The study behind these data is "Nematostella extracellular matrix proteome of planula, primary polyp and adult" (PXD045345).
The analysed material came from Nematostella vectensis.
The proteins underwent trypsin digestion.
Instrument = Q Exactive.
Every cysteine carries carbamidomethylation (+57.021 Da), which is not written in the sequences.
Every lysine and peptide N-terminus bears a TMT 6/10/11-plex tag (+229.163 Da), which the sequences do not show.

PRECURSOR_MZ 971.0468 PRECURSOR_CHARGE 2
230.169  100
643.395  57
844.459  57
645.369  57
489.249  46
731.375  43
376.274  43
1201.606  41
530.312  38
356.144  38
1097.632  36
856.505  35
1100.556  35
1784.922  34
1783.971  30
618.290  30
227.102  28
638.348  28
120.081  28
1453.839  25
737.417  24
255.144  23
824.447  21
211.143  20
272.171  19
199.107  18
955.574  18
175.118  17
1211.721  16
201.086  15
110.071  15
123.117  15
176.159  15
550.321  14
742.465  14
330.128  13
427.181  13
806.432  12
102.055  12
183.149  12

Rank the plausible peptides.
GSDELLPLLEPLYPR
Probability: 99%

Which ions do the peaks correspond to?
[(230.169, "whole tag"), (844.459, "b6"), (645.369, "y5"), (489.249, "b3"), (731.375, "b5"), (1097.632, "y9"), (618.290, "b4"), (255.144, "y2-NH3"), (272.171, "y2"), (175.118, "y1"), (550.321, "internal-PLLEP"), (102.055, "imm. E")]

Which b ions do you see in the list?
b3, b4, b5 and b6.

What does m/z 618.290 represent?
Ion b4 is the peak at m/z 618.290: the first 4 residues (GSDE), charge 1+.

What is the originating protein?
Clu domain-containing protein (NEMVEDRAFT_v1g60050, A7RFD0), residues 130 to 144.